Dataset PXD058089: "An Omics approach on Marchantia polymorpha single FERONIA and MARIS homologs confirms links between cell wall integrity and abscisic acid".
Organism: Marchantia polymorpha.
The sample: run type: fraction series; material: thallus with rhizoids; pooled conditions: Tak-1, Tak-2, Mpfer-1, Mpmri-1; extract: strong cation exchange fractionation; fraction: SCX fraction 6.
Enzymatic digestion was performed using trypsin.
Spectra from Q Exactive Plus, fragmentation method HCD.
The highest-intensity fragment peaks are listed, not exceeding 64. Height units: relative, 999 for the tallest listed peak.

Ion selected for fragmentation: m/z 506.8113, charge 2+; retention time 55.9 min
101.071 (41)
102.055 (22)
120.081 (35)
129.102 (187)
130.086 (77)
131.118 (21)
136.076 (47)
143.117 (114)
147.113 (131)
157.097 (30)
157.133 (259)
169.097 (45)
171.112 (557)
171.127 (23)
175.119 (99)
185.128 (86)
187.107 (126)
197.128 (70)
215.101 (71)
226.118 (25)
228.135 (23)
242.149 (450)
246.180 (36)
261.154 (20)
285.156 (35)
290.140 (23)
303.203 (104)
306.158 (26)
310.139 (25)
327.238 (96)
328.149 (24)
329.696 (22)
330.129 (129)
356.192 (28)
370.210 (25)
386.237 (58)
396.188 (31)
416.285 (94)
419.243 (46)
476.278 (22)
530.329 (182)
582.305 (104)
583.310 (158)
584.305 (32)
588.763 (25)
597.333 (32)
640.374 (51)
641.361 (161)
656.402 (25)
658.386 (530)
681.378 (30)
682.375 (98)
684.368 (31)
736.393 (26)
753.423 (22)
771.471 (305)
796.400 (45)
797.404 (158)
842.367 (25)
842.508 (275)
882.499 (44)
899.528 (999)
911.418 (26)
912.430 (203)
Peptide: IGAIQNLGVK (99%)
Elemental formula: C45H81N13O13; Theoretical neutral mass: 1011.6077 Da; Error: +0.4 ppm; Backbone bonds with an ion: 9 of 9; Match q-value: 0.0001; Protein: Ribonuclease (AXG93_1027s1120, A0A176W327); Protein positions: 766-775; Organism: Marchantia polymorpha; Neutral mass: 1011.608 Da; Order taken from the database: none
Fragment ions: 899.53 [y9]; 171.11 [b2]; 658.39 [y6]; 242.15 [b3]; 771.47 [y7]; 842.51 [y8]; 157.13 [int. AI-CO]; 129.10 [y1-H2O]; 530.33 [y5]; 641.36 [y6-NH3]; 147.11 [y1]; 143.12 [a2]; 303.20 [y3]; 416.29 [y4]; 185.13 [int. AI]; 130.09 [y1-NH3]; 386.24 [y7++]; 882.50 [y9-NH3]; 101.07 [imm Q]; 246.18 [y2]; 285.16 [int. NLG]; 597.33 [b6]; 157.10 [int. GV]; 356.19 [int. IQN]; 370.21 [int. GAIQ]; 228.14 [int. NL]; 329.70 [y6++]
Probable co-eluting peptide: VDDVYIMR, 2+, precursor 505.75. Ions: 175.12 [y1]; 215.10 [b2]; 306.16 [y2]; 330.13 [b3]; 419.24 [y3]; 582.31 [y4]; 796.40 [y6]